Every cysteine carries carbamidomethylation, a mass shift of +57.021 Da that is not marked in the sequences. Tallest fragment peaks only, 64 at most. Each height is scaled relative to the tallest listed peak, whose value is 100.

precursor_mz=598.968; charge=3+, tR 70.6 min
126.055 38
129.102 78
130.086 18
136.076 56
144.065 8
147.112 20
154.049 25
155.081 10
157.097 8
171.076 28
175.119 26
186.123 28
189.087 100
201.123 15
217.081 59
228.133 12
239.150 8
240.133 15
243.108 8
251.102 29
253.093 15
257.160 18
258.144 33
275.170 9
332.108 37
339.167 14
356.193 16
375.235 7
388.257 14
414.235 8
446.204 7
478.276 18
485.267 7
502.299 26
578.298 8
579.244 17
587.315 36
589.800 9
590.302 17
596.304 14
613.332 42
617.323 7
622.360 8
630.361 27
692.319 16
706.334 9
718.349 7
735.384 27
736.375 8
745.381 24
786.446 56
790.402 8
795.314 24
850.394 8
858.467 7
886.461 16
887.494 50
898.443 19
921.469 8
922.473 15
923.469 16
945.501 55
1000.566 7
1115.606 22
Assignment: SEDYGKDLTGVQNLQK 0.99
PTMs: none
Chemical formula: C76H123N21O29
Calculated mass: 1793.8796 Da
Bond coverage: 12 of 15
Protein match: SPTA (MEDL_68691, A0A8S3VJJ1)
Location: 737-752
Organism: Mytilus edulis
Neutral mass: 1793.882 Da
Order taken from the database: S1-E2, Y4-G5, G10-V11
Fragment matches: 189.087 is a2 | 129.102 is y1-H2O | 217.081 is b2 | 786.446 is y7 | 136.076 is imm. Y | 887.494 is y8 | 613.332 is y5-NH3 | 332.108 is b3 | 258.144 is y2-NH3 | 186.123 is internal GK | 630.361 is y5 | 502.299 is y4 | 795.314 is b7 | 1115.606 is y10 | 147.112 is y1 | 130.086 is y1-NH3 | 257.160 is y2-H2O | 356.193 is internal QNL | 388.257 is y3 | 228.133 is internal VQ | 275.170 is y2 | 622.360 is y11^2 | 243.108 is internal QN | 414.235 is internal GKDL | 157.097 is internal GV | 485.267 is y4-NH3

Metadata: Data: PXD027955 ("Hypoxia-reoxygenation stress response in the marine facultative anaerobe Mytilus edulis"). The specimen is from Mytilus edulis. Experimental condition: material: digestive gland mitochondria; extract: phosphoprotein enrichment; treatment: normoxic control. Proteins were subjected to digestion with trypsin. Spectra were acquired on Q Exactive.